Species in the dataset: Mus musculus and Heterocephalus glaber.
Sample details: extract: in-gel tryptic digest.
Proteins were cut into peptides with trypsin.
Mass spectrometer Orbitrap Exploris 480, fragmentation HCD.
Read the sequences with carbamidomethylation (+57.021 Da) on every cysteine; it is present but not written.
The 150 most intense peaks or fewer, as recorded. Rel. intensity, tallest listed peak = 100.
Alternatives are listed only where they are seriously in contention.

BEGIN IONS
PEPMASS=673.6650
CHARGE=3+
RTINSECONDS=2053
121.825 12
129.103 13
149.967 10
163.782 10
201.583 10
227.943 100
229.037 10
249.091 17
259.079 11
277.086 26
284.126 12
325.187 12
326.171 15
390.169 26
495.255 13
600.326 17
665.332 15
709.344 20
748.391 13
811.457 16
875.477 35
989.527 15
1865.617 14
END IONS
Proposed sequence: M[Oxidation]EIATEEPLNPIKQDM[Oxidation]K
Certainty: 0.90
Mods: oxidation on M1 and oxidation on M16
Elemental formula: C85H143N21O31S2
Share of listed intensity explained: 49%
Organism: Heterocephalus glaber
Explained peaks:
  665.332 y5
  875.477 y7
  989.527 y8
  495.255 y8 2+
  600.326 y10 2+
  277.086 b2
  390.169 b3
  129.103 y1-H2O
  259.079 b2-H2O
  326.171 b3-CH4SO
  249.091 a2
  325.187 PLN internal